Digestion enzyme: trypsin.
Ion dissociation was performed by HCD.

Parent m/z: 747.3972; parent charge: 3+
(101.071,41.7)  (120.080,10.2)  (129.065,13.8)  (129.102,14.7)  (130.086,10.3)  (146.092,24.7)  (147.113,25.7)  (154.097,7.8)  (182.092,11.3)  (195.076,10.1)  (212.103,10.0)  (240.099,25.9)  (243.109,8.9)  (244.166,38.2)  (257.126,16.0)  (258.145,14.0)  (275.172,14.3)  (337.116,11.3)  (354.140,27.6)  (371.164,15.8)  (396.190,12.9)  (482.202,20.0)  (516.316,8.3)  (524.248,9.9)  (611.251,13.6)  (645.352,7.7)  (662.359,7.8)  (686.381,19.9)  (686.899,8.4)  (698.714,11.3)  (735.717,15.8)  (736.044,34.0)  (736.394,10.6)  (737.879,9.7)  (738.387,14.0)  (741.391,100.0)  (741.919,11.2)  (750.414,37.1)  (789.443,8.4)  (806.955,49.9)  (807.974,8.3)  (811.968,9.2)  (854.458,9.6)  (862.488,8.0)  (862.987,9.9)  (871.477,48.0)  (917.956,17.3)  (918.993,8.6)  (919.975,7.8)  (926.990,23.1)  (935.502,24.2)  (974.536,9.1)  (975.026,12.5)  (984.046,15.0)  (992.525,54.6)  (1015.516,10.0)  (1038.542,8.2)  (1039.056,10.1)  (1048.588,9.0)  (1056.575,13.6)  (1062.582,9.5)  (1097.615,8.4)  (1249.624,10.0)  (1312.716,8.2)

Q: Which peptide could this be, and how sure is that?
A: QQNQELQEQLRSLEQLQK - strong, 90%

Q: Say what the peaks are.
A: 741.391 = precursor-H2O³⁺, 992.525 = y16²⁺, 806.955 = y13²⁺, 871.477 = y14²⁺, 101.071 = a1, 750.414 = y12²⁺, 354.140 = b3-NH3, 240.099 = b2-NH3, 147.113 = y1, 935.502 = y15²⁺, 926.990 = y15-NH3²⁺, 482.202 = b4-NH3, 686.381 = y11²⁺, 917.956 = b15-H2O²⁺, 257.126 = b2, 371.164 = b3, 129.102 = y1-H2O, 275.172 = y2, 258.145 = y2-NH3, 1056.575 = y17²⁺, 611.251 = b5-NH3, 130.086 = y1-NH3, 243.109 = internal QN, 1097.615 = y9-NH3, 516.316 = y4, 1038.542 = b17-H2O²⁺, 645.352 = y5

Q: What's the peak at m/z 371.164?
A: The peak at m/z 371.164 is assigned to b3, which represents the first 3 residues (QQN), charge 1+.

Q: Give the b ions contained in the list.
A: b2 and b3.

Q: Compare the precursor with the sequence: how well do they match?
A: Calc. m/z 747.3925, error +6.3 ppm.

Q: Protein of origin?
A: Nuclear mitotic apparatus protein 1 (NUMA1, Q14980), residues 1626 to 1643.